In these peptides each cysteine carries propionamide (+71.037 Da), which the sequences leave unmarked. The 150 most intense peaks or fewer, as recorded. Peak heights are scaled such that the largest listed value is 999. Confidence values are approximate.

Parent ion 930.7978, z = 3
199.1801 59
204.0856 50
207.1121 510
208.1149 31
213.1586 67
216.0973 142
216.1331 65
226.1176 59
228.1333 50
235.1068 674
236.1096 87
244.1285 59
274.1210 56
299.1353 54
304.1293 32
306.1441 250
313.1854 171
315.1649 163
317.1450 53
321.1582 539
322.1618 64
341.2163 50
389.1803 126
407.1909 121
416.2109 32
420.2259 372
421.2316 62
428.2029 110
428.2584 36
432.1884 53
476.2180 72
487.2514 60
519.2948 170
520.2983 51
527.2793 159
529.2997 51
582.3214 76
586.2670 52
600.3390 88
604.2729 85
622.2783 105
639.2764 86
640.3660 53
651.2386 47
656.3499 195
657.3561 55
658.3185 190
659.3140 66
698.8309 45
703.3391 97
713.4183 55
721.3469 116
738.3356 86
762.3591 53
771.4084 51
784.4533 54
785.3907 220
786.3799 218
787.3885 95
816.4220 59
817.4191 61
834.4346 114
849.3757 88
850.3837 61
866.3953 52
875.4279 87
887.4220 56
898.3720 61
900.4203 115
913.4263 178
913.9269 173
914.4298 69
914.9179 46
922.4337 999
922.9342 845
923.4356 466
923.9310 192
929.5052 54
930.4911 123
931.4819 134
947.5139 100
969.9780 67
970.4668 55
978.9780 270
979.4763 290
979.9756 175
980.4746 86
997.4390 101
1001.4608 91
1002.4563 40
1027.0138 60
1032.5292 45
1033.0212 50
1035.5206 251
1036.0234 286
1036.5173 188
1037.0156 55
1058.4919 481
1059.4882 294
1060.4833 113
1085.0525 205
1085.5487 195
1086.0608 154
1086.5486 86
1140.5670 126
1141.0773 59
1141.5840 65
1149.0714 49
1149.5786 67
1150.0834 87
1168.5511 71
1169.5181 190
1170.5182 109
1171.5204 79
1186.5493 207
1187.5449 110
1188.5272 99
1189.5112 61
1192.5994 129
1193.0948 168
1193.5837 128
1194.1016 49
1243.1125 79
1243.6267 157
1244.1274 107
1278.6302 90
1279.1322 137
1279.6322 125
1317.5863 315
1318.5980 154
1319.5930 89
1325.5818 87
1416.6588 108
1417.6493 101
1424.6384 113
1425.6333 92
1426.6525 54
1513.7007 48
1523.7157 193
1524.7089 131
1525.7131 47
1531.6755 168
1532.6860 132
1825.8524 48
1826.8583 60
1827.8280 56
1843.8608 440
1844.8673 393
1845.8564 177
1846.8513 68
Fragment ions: y2 +CK at 321.1582; y3 +V at 420.2259; y4 +V at 519.2948; y5 +H at 656.3499; y6 +E at 785.3907; y7 +D at 900.4203; y8 +T at 1001.4608; y9 +G at 1058.4919; y10 +Q at 1186.5493; y11 +M at 1317.5863; y12 +V at 1416.6588; y13 +D at 1531.6755; y16 +PSK at 1843.8608; y16 2+ at 922.4337; y17 2+ +L at 978.9780; y18 2+ +L at 1035.5206; y19 2+ +V at 1085.0525; y20 2+ +Q at 1149.0714; y21 2+ +S at 1192.5994; y22 2+ +T at 1243.1125; y23 2+ +A at 1278.6302; b2 +YA at 235.1068; b3 +A at 306.1441; b4 +T at 407.1909; b6 +SQ at 622.2783; b7 +V at 721.3469; b8 +L at 834.4346; b9 +L at 947.5139; y2-NH3 at 304.1293; y10-H2O at 1168.5511; y10-NH3 at 1169.5181; y16-H2O at 1825.8524; y16-NH3 at 1826.8583; y16-H2O 2+ at 913.4263; y17-H2O 2+ at 969.9780; y17-NH3 2+ at 970.4668; y18-NH3 2+ at 1027.0138; y20-NH3 2+ at 1140.5670; b4-H2O at 389.1803; b5-H2O at 476.2180; b6-H2O at 604.2729; b7-H2O at 703.3391; b8-H2O at 816.4220; a2 at 207.1121; int VL at 213.1586; int SQ at 216.0973; int SK at 216.1331; int QV at 228.1333; int KD at 244.1285; int VC at 274.1210; int TSQ-H2O at 299.1353; int PSK at 313.1854; int SQV at 315.1649; int TSQ at 317.1450; int QVL at 341.2163; int TSQV at 416.2109; int PSKDV at 527.2793; int PSKDVM at 658.3185; a2 13C at 208.1149; b2 13C at 236.1096; y2 13C at 322.1618; y3 13C at 421.2316; y4 13C at 520.2983; y5 13C at 657.3561; b8-H2O 13C at 817.4191; y16-H2O 2+ 13C at 913.9269; y16-H2O 2+ 13C2 at 914.4298; y16 2+ 13C at 922.9342; y16 2+ 13C2 at 923.4356; y16 2+ 13C3 at 923.9310; y17 2+ 13C at 979.4763; y17 2+ 13C2 at 979.9756; y17 2+ 13C3 at 980.4746; y8 13C at 1002.4563; y18 2+ 13C at 1036.0234; y18 2+ 13C2 at 1036.5173; y18 2+ 13C3 at 1037.0156; y9 13C at 1059.4882; y9 13C2 at 1060.4833; y19 2+ 13C at 1085.5487; y20-NH3 2+ 13C at 1141.0773; y20-NH3 2+ 13C2 at 1141.5840; y20 2+ 13C at 1149.5786; y20 2+ 13C2 at 1150.0834; y10-NH3 13C at 1170.5182; y10-NH3 13C2 at 1171.5204; y10 13C at 1187.5449; y21 2+ 13C at 1193.0948; y23 2+ 13C at 1279.1322; y23 2+ 13C2 at 1279.6322; y11 13C at 1318.5980; y11 13C2 at 1319.5930; y13 13C at 1532.6860; y16 13C at 1844.8673; y16 13C2 at 1845.8564; y16 13C3 at 1846.8513
Top hit: YAATSQVLLPSKDVMQGTDEHVVCK [almost certain, 99%]
Elemental formula: C120H196N32O40S2
Theoretical neutral mass: 2789.3728 Da
Cleavages seen: 20 of 24
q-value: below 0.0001
Measured neutral mass: 2789.372 Da
Order not fixed by the main ion series: Y1-A2, P10-K12, C24-K25

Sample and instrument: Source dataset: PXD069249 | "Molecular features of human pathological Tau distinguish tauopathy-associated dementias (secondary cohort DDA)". The biological material was derived from Homo sapiens. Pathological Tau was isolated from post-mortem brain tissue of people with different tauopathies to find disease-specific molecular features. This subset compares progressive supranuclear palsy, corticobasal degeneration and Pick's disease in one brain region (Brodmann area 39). Sample details: material: brain tissue, Brodmann area 39; extract: sarkosyl-insoluble fraction; clinical group: progressive supranuclear palsy. Cleaved with trypsin. Instrument used: Q Exactive HF. Fragmentation used: HCD.